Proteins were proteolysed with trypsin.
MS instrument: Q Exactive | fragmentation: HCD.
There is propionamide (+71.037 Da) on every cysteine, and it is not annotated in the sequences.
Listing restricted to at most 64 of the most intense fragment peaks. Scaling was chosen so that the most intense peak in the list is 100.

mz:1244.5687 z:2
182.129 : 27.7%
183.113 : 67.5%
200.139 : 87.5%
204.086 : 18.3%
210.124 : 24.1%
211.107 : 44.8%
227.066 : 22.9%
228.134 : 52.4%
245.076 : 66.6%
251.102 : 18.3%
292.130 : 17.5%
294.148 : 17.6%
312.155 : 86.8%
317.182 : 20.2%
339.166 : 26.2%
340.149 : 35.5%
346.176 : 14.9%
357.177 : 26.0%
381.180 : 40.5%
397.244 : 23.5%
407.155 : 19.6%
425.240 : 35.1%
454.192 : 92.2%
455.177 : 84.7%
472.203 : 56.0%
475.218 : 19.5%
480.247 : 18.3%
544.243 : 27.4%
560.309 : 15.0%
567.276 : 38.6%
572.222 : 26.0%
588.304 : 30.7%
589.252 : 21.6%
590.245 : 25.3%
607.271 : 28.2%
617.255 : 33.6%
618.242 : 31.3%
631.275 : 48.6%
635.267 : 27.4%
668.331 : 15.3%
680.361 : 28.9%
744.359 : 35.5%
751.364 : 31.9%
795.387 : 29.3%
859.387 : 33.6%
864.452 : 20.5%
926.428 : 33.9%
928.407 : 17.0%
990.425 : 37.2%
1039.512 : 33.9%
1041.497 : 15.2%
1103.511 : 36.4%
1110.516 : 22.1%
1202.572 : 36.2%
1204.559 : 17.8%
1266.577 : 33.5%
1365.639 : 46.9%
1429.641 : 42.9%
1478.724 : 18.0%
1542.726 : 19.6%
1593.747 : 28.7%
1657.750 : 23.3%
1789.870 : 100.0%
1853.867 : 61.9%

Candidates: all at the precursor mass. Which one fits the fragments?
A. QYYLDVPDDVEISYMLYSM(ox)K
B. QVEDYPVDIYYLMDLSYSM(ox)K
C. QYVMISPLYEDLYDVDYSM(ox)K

B, QVEDYPVDIYYLMDLSYSM(ox)K.

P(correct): 0.99
Assigned peaks:
200.139: a2
210.124: b2-H2O
211.107: b2-NH3
227.066: int(ED-H2O)
228.134: b2
245.076: int(ED)
251.102: int(SY)
294.148: y2
312.155: int(PVD)
317.182: y3-CH4SO
339.166: b3-H2O
340.149: b3-NH3
357.177: b3
381.180: y3
425.240: int(PVDI)
454.192: b4-H2O
455.177: b4-NH3
472.203: b4
475.218: int(DYPV)
480.247: y4-CH4SO
544.243: y4
567.276: y5-CH4SO
588.304: int(PVDIY)
607.271: a5
617.255: b5-H2O
618.242: b5-NH3
631.275: y5
635.267: b5
680.361: y6-CH4SO
744.359: y6
751.364: int(PVDIYY)
795.387: y7-CH4SO
859.387: y7
926.428: y8-CH4SO
928.407: b8-H2O
990.425: y8
1039.512: y9-CH4SO
1041.497: b9-H2O
1103.511: y9
1202.572: y10-CH4SO
1204.559: b10-H2O
1266.577: y10
1365.639: y11-CH4SO
1429.641: y11
1478.724: y12-CH4SO
1542.726: y12
1593.747: y13-CH4SO
1657.750: y13
1789.870: y15-CH4SO
1853.867: y15